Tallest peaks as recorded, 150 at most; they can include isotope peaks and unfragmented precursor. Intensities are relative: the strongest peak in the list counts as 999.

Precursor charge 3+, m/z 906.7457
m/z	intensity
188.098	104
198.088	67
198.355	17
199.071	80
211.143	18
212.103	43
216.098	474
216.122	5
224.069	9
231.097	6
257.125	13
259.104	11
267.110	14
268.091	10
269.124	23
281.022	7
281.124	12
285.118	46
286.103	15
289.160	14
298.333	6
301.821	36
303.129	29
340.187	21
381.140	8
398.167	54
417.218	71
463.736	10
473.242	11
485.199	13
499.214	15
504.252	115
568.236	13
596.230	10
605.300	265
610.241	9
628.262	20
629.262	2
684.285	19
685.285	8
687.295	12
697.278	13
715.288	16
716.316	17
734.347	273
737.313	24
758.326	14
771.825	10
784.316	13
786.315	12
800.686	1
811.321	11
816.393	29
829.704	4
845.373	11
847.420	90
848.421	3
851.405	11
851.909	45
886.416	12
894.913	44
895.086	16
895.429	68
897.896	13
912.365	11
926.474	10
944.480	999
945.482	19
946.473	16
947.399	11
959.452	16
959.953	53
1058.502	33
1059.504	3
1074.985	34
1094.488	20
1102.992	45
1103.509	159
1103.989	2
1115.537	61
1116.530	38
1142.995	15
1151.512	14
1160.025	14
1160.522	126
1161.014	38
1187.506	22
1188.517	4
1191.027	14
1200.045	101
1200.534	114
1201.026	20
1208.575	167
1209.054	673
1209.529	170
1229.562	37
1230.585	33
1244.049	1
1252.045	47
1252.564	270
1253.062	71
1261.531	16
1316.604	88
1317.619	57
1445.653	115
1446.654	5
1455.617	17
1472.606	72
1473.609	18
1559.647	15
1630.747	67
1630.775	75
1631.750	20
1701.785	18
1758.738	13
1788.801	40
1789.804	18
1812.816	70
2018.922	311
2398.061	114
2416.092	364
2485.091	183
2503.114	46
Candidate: NTSPNGETESAGKESNGNPLETSGANR [0.99]
PTMs: none
Calculated mass: 2717.2125 Da
Error: +1.0 ppm
Intensity explained: 64%
Bond coverage: 21 of 26
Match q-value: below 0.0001
Protein match: Uncharacterized protein (SMACR_03887, A0A8S8ZSC4)
Position in protein: 90-116
Protein's organism: Sordaria macrospora
Neutral mass: 2717.215 Da
Residues the ladder does not order: N1-T2, G6-E7, G12-K13, G24-A25, N26-R27
Annotated peaks:
y2: 289.160
y4: 417.218
y5: 504.252
y6: 605.300
y7: 734.347
y8: 847.420
y9: 944.480
y10: 1058.502
y11: 1115.537
y12: 1229.562
y13: 1316.604
y14: 1445.653
y16: 1630.775
y17: 1701.785
y17^2+: 851.405
y18^2+: 894.913
y19^2+: 959.452
y20: 2018.922
y22^2+: 1102.992
y23^2+: 1160.025
y24: 2416.092
y24^2+: 1208.575
y25: 2503.114
y25^2+: 1252.045
b2: 216.098
b3: 303.129
b23^2+: 1151.512
y7-H2O: 716.316
y9-H2O: 926.474
y9-H2O^2+: 463.736
y18-NH3^2+: 886.416
y22-NH3^2+: 1094.488
y24-H2O: 2398.061
y24-NH3^2+: 1200.045
y25-H2O: 2485.091
b2-H2O: 198.088
b2-NH3: 199.071
b3-H2O: 285.118
b3-NH3: 286.103
b8-NH3: 784.316
b9-H2O: 912.365
b15-NH3: 1472.606
b23-NH3^2+: 1142.995
PL internal: 211.143
PN internal: 212.103
ET internal: 231.097
SNG internal: 259.104
PNG internal: 269.124
PLE internal: 340.187
PNGE internal: 398.167
PNGET internal: 499.214
y8 M+1: 848.421
y9 M+1: 945.482
y10 M+1: 1059.504
y13 M+1: 1317.619
y14 M+1: 1446.654
b15-NH3 M+1: 1473.609

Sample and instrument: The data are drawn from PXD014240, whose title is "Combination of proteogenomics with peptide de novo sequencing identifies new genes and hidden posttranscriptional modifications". The biological source of the sample is Sordaria macrospora. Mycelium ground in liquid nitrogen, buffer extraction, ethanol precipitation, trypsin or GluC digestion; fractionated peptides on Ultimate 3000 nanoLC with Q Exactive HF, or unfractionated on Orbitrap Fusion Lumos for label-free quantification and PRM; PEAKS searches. Sample details: strain: R19027 (wild type); genotype: wild type; genome: PRJNA391581; material: mycelium; time: 7 days; medium: BMM liquid medium; method: trypsin digestion, pH 8. Digestion: trypsin.